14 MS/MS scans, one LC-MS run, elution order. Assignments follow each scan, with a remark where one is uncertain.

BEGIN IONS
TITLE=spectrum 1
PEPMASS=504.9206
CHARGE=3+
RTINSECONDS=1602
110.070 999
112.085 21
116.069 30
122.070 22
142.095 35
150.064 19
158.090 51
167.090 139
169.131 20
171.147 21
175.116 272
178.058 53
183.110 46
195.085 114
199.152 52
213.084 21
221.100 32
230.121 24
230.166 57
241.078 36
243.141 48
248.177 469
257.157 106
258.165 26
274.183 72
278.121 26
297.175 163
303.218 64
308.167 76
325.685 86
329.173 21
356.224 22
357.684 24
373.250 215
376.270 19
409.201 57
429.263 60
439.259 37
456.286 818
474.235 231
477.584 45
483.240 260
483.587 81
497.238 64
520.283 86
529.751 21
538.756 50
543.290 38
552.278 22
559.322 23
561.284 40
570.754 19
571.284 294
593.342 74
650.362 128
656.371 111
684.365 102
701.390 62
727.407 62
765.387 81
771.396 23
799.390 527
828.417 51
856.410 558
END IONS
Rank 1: [TMT6plex]-Q[Ammonia-loss]ETLDGHM[Oxidation]VVR (likely, 70%)
Peak annotations: 175.116 (y1), 274.183 (y2), 373.250 (y3), 520.283 (y4), 329.173 (y5²⁺), 357.684 (y6²⁺), 571.284 (b3), 684.365 (b4), 799.390 (b5), 856.410 (b6), 497.238 (b7²⁺), 570.754 (b8²⁺), 158.090 (y1-NH3), 257.157 (y2-NH3), 356.224 (y3-NH3), 456.286 (y4-CH4SO), 593.342 (y5-CH4SO), 297.175 (y5-CH4SO²⁺), 650.362 (y6-CH4SO), 325.685 (y6-CH4SO²⁺), 765.387 (y7-CH4SO), 543.290 (a3), 656.371 (a4), 771.396 (a5), 828.417 (a6), 483.587 (precursor-CH4SO³⁺), 167.090 (internal GH-CO), 195.085 (internal GH), 110.070 (imm H), 112.085 (imm R-NH3), 230.166 (tag ion)

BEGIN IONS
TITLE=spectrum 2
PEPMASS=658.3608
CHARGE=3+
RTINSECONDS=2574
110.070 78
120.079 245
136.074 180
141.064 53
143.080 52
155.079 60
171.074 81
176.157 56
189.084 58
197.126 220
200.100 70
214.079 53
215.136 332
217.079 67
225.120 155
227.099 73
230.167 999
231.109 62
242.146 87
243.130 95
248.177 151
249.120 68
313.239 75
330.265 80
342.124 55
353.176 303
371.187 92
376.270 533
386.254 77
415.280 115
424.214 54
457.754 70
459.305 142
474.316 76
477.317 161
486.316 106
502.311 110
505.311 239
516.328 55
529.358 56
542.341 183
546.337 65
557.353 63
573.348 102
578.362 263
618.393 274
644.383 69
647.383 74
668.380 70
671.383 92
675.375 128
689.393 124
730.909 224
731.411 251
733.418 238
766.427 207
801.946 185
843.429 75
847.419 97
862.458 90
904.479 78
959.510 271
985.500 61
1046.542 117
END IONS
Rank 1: ELQAAGK[TMT6plex]SPEDLEK[TMT6plex] (near certain, 99%)
Calculated monoisotopic mass: 1972.0883 Da; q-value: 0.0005
Peak annotations: 376.270 (y1), 505.311 (y2), 618.393 (y3), 733.418 (y4), 862.458 (y5), 959.510 (y6), 1046.542 (y7), 730.909 (y9²⁺), 766.427 (y10²⁺), 801.946 (y11²⁺), 243.130 (b2), 371.187 (b3), 225.120 (b2-H2O), 353.176 (b3-H2O), 424.214 (b4-H2O), 215.136 (a2), 200.100 (internal AAG), 342.124 (internal PED), 486.316 (internal AGK[TMT6plex]), 502.311 (internal GK[TMT6plex]S), 542.341 (internal K[TMT6plex]SP), 557.353 (internal AAGK[TMT6plex]), 573.348 (internal AGK[TMT6plex]S), 671.383 (internal K[TMT6plex]SPE), 230.167 (tag ion), 731.411 (y9²⁺ 13C)

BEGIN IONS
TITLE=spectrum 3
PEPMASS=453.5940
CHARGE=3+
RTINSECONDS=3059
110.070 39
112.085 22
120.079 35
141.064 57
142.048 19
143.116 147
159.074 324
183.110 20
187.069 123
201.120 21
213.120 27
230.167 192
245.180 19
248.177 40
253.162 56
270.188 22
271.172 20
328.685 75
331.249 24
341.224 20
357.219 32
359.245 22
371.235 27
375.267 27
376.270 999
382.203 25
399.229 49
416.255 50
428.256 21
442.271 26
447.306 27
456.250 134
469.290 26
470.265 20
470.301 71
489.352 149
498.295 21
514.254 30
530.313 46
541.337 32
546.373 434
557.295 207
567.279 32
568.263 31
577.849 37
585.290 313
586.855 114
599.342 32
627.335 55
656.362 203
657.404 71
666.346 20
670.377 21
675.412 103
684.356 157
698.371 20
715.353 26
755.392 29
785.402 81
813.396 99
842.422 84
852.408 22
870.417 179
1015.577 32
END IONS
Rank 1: DALREVEGLK[TMT6plex] (near certain, 99%)
Calculated monoisotopic mass: 1357.7768 Da; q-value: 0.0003
Peak annotations: 376.270 (y1), 489.352 (y2), 245.180 (y2²⁺), 546.373 (y3), 675.412 (y4), 530.313 (y7²⁺), 586.855 (y8²⁺), 187.069 (b2), 456.250 (b4), 585.290 (b5), 684.356 (b6), 813.396 (b7), 870.417 (b8), 359.245 (y1-NH3), 657.404 (y4-H2O), 577.849 (y8-H2O²⁺), 567.279 (b5-H2O), 568.263 (b5-NH3), 666.346 (b6-H2O), 852.408 (b8-H2O), 159.074 (a2), 428.256 (a4), 557.295 (a5), 656.362 (a6), 785.402 (a7), 842.422 (a8), 270.188 (internal LR), 341.224 (internal ALR), 399.229 (internal LRE), 470.265 (internal ALRE), 498.295 (internal LREV), 514.254 (internal REVE), 112.085 (imm R-NH3), 230.167 (tag ion)

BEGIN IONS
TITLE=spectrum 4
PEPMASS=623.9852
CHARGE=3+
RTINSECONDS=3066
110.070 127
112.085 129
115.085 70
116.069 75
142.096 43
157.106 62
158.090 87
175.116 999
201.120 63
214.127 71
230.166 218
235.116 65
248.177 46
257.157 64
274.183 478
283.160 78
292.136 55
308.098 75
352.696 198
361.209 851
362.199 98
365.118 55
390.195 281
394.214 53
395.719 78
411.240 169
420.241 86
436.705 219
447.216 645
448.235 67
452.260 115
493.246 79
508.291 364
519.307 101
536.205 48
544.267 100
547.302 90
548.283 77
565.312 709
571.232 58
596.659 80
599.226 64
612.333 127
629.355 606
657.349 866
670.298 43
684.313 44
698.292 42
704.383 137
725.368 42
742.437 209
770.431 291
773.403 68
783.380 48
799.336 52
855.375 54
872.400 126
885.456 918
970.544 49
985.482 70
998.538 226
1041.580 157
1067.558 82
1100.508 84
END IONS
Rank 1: [TMT6plex]-C[Carbamidomethyl]GPLIDLC[Trioxidation]RGPHVR (very likely, 90%)
Calculated monoisotopic mass: 1868.9552 Da; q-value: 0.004
Peak annotations: 175.116 (y1), 274.183 (y2), 411.240 (y3), 508.291 (y4), 565.312 (y5), 283.160 (y5²⁺), 361.209 (y6²⁺), 872.400 (y7), 436.705 (y7²⁺), 985.482 (y8), 493.246 (y8²⁺), 1100.508 (y9), 390.195 (b1), 447.216 (b2), 544.267 (b3), 657.349 (b4), 770.431 (b5), 885.456 (b6), 998.538 (b7), 157.106 (y1-H2O), 158.090 (y1-NH3), 257.157 (y2-NH3), 394.214 (y3-NH3), 548.283 (y5-NH3), 704.383 (y6-NH3), 352.696 (y6-NH3²⁺), 855.375 (y7-NH3), 362.199 (a1), 629.355 (a4), 742.437 (a5), 970.544 (a7), 214.127 (internal RG), 235.116 (internal PH), 292.136 (internal GPH), 308.098 (internal C[Trioxidation]R), 365.118 (internal C[Trioxidation]RG), 448.235 (internal RGPH), 536.205 (internal DLC[Trioxidation]R), 110.070 (imm H), 112.085 (imm R-NH3), 230.166 (tag ion)

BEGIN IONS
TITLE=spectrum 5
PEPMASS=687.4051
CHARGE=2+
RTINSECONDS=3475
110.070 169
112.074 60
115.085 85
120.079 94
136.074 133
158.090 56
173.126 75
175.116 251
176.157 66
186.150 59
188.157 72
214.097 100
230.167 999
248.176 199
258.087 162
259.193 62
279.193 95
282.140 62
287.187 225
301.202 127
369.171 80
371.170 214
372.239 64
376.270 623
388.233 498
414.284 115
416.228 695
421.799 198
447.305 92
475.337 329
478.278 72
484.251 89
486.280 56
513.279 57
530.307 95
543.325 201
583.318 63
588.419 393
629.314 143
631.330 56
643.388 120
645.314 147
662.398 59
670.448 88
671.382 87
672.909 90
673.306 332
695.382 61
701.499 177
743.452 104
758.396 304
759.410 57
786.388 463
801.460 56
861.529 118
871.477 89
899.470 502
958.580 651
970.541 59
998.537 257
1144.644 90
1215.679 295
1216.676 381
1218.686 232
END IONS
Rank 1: [TMT6plex]-GQ[Deamidated]PC[Carbamidomethyl]ILVK[TMT6plex] (near certain, 99%)
Calculated monoisotopic mass: 1372.8154 Da; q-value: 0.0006
Peak annotations: 376.270 (y1), 475.337 (y2), 588.419 (y3), 701.499 (y4), 861.529 (y5), 958.580 (y6), 287.187 (b1), 416.228 (b2), 513.279 (b3), 673.306 (b4), 786.388 (b5), 899.470 (b6), 998.537 (b7), 259.193 (a1), 388.233 (a2), 645.314 (a4), 758.396 (a5), 871.477 (a6), 970.541 (a7), 258.087 (internal PC[Carbamidomethyl]), 371.170 (internal PC[Carbamidomethyl]I), 484.251 (internal PC[Carbamidomethyl]IL), 583.318 (internal PC[Carbamidomethyl]ILV), 230.167 (tag ion)

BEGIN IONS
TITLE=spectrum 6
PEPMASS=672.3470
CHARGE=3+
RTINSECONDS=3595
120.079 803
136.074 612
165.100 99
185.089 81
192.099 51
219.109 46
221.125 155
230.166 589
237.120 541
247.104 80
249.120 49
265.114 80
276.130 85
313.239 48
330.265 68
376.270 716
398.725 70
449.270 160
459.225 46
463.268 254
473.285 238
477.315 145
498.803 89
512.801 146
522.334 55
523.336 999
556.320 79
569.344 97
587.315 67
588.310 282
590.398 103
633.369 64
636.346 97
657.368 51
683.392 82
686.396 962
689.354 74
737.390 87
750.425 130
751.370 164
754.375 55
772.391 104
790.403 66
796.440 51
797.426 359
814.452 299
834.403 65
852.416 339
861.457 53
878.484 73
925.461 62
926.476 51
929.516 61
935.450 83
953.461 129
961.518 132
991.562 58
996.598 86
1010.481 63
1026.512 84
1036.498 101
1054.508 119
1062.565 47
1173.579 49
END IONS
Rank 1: TYDK[TMT6plex]DTTFQYFK[TMT6plex] (near certain, 99%)
Calculated monoisotopic mass: 2014.0453 Da; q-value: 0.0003
Peak annotations: 376.270 (y1), 523.336 (y2), 686.396 (y3), 814.452 (y4), 961.518 (y5), 1062.565 (y6), 265.114 (b2), 737.390 (b4), 852.416 (b5), 953.461 (b6), 1054.508 (b7), 796.440 (y4-H2O), 797.426 (y4-NH3), 247.104 (b2-H2O), 834.403 (b5-H2O), 935.450 (b6-H2O), 1036.498 (b7-H2O), 237.120 (a2), 925.461 (a6), 1026.512 (a7), 221.125 (internal TF-CO), 249.120 (internal TF), 276.130 (internal FQ), 473.285 (internal DK[TMT6plex]), 588.310 (internal DK[TMT6plex]D), 636.346 (internal YDK[TMT6plex]), 689.354 (internal DK[TMT6plex]DT), 751.370 (internal YDK[TMT6plex]D), 120.079 (imm F), 136.074 (imm Y), 230.166 (tag ion)

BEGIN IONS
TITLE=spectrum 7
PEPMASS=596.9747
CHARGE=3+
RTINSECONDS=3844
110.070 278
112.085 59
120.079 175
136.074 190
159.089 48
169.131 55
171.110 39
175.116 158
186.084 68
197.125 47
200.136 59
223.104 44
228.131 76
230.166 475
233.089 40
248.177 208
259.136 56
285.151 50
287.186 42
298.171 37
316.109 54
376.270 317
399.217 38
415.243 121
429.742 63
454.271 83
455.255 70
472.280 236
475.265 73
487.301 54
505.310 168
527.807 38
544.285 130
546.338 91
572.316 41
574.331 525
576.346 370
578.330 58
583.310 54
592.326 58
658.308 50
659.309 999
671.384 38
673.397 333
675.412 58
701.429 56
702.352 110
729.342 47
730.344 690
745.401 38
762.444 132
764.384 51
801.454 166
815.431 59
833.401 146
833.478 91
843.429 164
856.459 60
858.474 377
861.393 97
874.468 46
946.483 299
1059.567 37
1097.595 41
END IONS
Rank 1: [TMT6plex]-GQEDAILS[Dehydrated]YEPVTR (likely, 80%); else [TMT6plex]-GQEDAILSYE[Dehydrated]PVTR (long shot, 5%)
The peaks do not settle the modification site.
Peak annotations under the best match: 175.116 (y1), 472.280 (y4), 764.384 (y6), 833.401 (y7), 946.483 (y8), 1059.567 (y9), 287.186 (b1), 415.243 (b2), 544.285 (b3), 659.309 (b4), 730.344 (b5), 843.429 (b6), 259.136 (y2-NH3), 454.271 (y4-H2O), 455.255 (y4-NH3), 228.131 (y4-NH3²⁺), 583.310 (y5-H2O), 702.352 (a5), 815.431 (a6), 298.171 (internal PVT), 316.109 (internal EDA), 112.085 (imm R-NH3), 136.074 (imm Y), 230.166 (tag ion)

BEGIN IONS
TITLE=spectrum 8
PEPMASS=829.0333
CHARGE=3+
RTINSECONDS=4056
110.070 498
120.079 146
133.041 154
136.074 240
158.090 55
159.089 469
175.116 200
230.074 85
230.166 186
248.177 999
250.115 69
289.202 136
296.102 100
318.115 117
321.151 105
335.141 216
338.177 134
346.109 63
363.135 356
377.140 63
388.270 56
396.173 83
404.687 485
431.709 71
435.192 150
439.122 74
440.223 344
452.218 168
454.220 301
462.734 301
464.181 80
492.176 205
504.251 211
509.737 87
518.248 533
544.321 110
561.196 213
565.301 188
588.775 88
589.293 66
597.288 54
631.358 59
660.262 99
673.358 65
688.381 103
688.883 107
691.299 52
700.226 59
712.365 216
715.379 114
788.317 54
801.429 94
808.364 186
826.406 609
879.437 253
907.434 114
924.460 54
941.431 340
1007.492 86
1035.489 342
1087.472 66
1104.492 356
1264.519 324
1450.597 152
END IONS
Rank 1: unidentified

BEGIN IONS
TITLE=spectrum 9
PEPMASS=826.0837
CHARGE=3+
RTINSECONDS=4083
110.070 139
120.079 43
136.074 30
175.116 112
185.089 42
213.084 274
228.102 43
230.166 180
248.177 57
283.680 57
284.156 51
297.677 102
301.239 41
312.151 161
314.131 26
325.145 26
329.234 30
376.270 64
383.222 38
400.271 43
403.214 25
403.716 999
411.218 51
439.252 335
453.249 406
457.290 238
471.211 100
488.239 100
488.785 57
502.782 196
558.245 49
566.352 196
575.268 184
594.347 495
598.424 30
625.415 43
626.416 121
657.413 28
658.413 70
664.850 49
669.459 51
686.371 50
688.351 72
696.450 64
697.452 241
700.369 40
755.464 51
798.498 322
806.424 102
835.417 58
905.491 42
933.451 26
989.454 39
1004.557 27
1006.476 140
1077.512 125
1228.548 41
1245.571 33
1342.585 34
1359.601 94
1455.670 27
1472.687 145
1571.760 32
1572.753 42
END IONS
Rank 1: [TMT6plex]-VAGHPDVVINN[Ammonia-loss]AAGNFISPSER (likely, 65%); else [TMT6plex]-VAGHPDVVIN[Ammonia-loss]NAAGNFISPSER (long shot, 10%)
The peaks do not settle the modification site.
Peak annotations under the best match: 175.116 (y1), 488.239 (y4), 575.268 (y5), 688.351 (y6), 835.417 (y7), 1006.476 (y9), 1077.512 (y10), 1245.571 (y12), 1359.601 (y13), 1472.687 (y14), 1571.760 (y15), 329.234 (b1), 400.271 (b2), 457.290 (b3), 594.347 (b4), 297.677 (b4²⁺), 806.424 (b6), 403.716 (b6²⁺), 905.491 (b7), 453.249 (b7²⁺), 1004.557 (b8), 502.782 (b8²⁺), 664.850 (b11²⁺), 700.369 (b12²⁺), 471.211 (y4-NH3), 558.245 (y5-NH3), 989.454 (y9-NH3), 1228.548 (y12-NH3), 1342.585 (y13-NH3), 1455.670 (y14-NH3), 301.239 (a1), 566.352 (a4), 185.089 (internal SP), 213.084 (internal PD), 312.151 (internal PDV), 314.131 (internal PSE), 325.145 (internal INN[Ammonia-loss]), 411.218 (internal PDVV), 110.070 (imm H), 120.079 (imm F), 230.166 (tag ion), 1572.753 (y15 13C)

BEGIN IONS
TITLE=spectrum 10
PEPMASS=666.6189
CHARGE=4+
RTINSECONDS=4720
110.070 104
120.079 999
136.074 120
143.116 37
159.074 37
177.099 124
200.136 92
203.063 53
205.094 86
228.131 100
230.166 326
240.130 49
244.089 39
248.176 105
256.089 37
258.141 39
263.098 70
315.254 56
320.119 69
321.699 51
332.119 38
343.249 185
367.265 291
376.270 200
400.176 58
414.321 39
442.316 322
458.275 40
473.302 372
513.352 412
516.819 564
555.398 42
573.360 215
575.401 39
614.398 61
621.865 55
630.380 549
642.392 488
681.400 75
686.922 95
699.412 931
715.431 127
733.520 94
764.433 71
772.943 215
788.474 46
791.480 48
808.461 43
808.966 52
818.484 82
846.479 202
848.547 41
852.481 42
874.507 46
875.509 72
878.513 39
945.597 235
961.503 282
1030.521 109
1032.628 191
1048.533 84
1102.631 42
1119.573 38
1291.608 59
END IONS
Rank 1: [TMT6plex]-LVAEGFDSAN[Deamidated]GINISPDK[TMT6plex]K[TMT6plex] (near certain, 99%)
Calculated monoisotopic mass: 2662.4786 Da; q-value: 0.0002
Peak annotations: 376.270 (y1), 733.520 (y2), 367.265 (y2²⁺), 848.547 (y3), 945.597 (y4), 473.302 (y4²⁺), 1032.628 (y5), 516.819 (y5²⁺), 573.360 (y6²⁺), 630.380 (y7²⁺), 686.922 (y8²⁺), 715.431 (y9²⁺), 772.943 (y10²⁺), 808.461 (y11²⁺), 343.249 (b1), 442.316 (b2), 513.352 (b3), 642.392 (b4), 699.412 (b5), 846.479 (b6), 961.503 (b7), 1048.533 (b8), 1119.573 (b9), 1291.608 (b11), 621.865 (y7-NH3²⁺), 764.433 (y10-NH3²⁺), 681.400 (b5-H2O), 1030.521 (b8-H2O), 315.254 (a1), 414.321 (a2), 614.398 (a4), 818.484 (a6), 159.074 (internal SA), 177.099 (internal GF-CO), 200.136 (internal IN-CO), 203.063 (internal DS), 205.094 (internal GF), 228.131 (internal IN), 244.089 (internal AN[Deamidated]G), 263.098 (internal FD), 320.119 (internal GFD), 400.176 (internal N[Deamidated]GIN), 120.079 (imm F), 230.166 (tag ion), 808.966 (y11²⁺ 13C)

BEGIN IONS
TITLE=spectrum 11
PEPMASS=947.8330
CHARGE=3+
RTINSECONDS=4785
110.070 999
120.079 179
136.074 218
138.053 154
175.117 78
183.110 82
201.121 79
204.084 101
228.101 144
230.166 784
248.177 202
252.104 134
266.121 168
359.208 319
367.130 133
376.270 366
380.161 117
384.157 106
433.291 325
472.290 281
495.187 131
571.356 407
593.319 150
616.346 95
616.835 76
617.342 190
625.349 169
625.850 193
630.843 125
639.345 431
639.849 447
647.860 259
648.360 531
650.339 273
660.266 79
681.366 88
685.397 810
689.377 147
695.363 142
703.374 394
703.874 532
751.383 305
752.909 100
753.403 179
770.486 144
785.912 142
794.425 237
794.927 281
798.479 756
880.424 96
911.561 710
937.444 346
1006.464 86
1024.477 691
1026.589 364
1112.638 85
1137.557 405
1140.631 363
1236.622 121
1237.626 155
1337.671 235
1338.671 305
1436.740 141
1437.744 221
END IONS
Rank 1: [TMT6plex]-ELVNLIN[Deamidated]NHQVTVISGETGC[Carbamidomethyl]GK[TMT6plex] (very likely, 95%)
Calculated monoisotopic mass: 2840.5108 Da; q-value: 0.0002
Peak annotations: 376.270 (y1), 433.291 (y2), 593.319 (y3), 650.339 (y4), 751.383 (y5), 880.424 (y6), 937.444 (y7), 1024.477 (y8), 1137.557 (y9), 1236.622 (y10), 1337.671 (y11), 1436.740 (y12), 359.208 (b1), 472.290 (b2), 571.356 (b3), 685.397 (b4), 798.479 (b5), 911.561 (b6), 1026.589 (b7), 1140.631 (b8), 639.345 (b9²⁺), 703.374 (b10²⁺), 752.909 (b11²⁺), 1006.464 (y8-H2O), 794.425 (b12-H2O²⁺), 770.486 (a5), 1112.638 (a8), 183.110 (internal VT-H2O), 201.121 (internal VT), 252.104 (internal NH), 266.121 (internal HQ), 367.130 (internal N[Deamidated]NH), 380.161 (internal NHQ), 495.187 (internal N[Deamidated]NHQ), 110.070 (imm H), 230.166 (tag ion), 639.849 (b9²⁺ 13C), 703.874 (b10²⁺ 13C), 794.927 (b12-H2O²⁺ 13C), 1237.626 (y10 13C), 1338.671 (y11 13C), 1437.744 (y12 13C)

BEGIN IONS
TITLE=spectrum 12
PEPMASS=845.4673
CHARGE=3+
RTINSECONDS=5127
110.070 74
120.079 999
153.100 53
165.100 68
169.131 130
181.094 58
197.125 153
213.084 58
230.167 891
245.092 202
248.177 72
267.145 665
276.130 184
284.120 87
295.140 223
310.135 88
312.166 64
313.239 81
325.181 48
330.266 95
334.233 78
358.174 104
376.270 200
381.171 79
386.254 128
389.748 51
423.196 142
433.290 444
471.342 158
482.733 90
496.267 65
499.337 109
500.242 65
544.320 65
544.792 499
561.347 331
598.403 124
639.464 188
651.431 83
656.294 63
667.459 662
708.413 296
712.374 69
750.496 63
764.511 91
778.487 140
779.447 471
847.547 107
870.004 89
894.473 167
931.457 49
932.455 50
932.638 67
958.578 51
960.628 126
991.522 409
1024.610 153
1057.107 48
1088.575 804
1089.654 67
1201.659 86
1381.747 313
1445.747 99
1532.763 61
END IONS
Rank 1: FFQPVLK[TMT6plex]PM[Oxidation]LPPDAFQGK[TMT6plex] (very likely, 95%)
Calculated monoisotopic mass: 2533.4173 Da; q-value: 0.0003
Peak annotations: 376.270 (y1), 433.290 (y2), 561.347 (y3), 708.413 (y4), 779.447 (y5), 894.473 (y6), 991.522 (y7), 496.267 (y7²⁺), 1088.575 (y8), 544.792 (y8²⁺), 1201.659 (y9), 1445.747 (y11), 295.140 (b2), 423.196 (b3), 1089.654 (b7), 544.320 (y3-NH3), 1381.747 (y11-CH4SO), 267.145 (a2), 169.131 (internal PV-CO), 197.125 (internal PV), 213.084 (internal PD), 245.092 (internal PM[Oxidation]), 276.130 (internal FQ), 284.120 (internal PDA), 310.135 (internal PPD), 325.181 (internal QPV), 358.174 (internal PM[Oxidation]L), 381.171 (internal PPDA), 471.342 (internal LK[TMT6plex]), 656.294 (internal PPDAFQ), 667.459 (internal PVLK[TMT6plex]), 764.511 (internal PVLK[TMT6plex]P), 120.079 (imm F), 230.167 (tag ion)

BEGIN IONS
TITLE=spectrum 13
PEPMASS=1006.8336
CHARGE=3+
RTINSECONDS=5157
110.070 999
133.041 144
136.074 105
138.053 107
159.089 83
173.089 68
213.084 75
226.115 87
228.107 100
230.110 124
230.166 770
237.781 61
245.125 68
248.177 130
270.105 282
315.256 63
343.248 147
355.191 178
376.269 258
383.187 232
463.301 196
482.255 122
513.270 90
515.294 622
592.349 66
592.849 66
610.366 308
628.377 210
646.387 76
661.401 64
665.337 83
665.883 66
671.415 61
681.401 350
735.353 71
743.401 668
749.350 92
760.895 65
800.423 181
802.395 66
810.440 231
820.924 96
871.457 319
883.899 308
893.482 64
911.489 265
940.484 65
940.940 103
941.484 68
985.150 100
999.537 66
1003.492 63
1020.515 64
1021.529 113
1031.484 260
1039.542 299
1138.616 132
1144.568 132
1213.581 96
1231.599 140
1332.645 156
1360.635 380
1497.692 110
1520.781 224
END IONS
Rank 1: [TMT6plex]-LGDLN[Deamidated]GAC[Carbamidomethyl]ISEHPGDLVQTEAFSK[TMT6plex] as its M+1 isotope (very likely, 90%)
Calculated monoisotopic mass: 3016.5217 Da
Peak annotations: 376.269 (y1), 463.301 (y2), 610.366 (y3), 681.401 (y4), 810.440 (y5), 911.489 (y6), 1039.542 (y7), 1138.616 (y8), 1520.781 (y12), 760.895 (y12²⁺), 343.248 (b1), 515.294 (b3), 628.377 (b4), 743.401 (b5), 800.423 (b6), 871.457 (b7), 1031.484 (b8), 1144.568 (b9), 1231.599 (b10), 1360.635 (b11), 1497.692 (b12), 749.350 (b12²⁺), 883.899 (b15²⁺), 592.349 (y3-H2O), 893.482 (y6-H2O), 1021.529 (y7-H2O), 1213.581 (b10-H2O), 315.256 (a1), 1003.492 (a8), 1332.645 (a11), 230.110 (internal QT), 270.105 (internal PGD), 383.187 (internal PGDL), 482.255 (internal PGDLV), 110.070 (imm H), 133.041 (imm C(cam)), 230.166 (tag ion)

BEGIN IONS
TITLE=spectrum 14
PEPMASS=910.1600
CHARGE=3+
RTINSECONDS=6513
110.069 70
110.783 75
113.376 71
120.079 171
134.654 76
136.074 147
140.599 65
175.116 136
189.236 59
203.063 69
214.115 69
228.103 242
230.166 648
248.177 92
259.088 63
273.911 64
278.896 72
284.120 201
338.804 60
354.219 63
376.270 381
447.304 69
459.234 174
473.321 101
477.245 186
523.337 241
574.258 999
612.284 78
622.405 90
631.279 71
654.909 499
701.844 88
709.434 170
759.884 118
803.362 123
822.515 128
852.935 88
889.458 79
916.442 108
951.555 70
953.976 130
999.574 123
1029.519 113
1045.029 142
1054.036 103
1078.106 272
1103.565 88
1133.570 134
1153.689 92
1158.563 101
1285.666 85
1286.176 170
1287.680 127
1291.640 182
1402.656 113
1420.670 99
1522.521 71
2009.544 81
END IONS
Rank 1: [TMT6plex]-DNN[Deamidated]GTALLEFDK[TMT6plex]ELSVFK[TMT6plex] (near certain, 99%)
Calculated monoisotopic mass: 2727.4939 Da; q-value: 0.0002
Peak annotations: 376.270 (y1), 523.337 (y2), 622.405 (y3), 709.434 (y4), 822.515 (y5), 951.555 (y6), 654.909 (y7²⁺), 1078.106 (y15²⁺), 459.234 (b2), 574.258 (b3), 631.279 (b4), 803.362 (b6), 916.442 (b7), 1029.519 (b8), 1158.563 (b9), 889.458 (b12²⁺), 953.976 (b13²⁺), 1054.036 (b15²⁺), 1103.565 (b16²⁺), 1402.656 (b11-H2O), 1045.029 (b15-H2O²⁺), 120.079 (imm F), 230.166 (tag ion)

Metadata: The material is from Mus musculus. Experimental condition: run type: fraction series; material: striatum; mixed conditions: vehicle + L-dopa and sitagliptin + L-dopa; fraction: fraction 01. Cleaved with trypsin. Fragmentation: HCD; instrument: Orbitrap Exploris 240.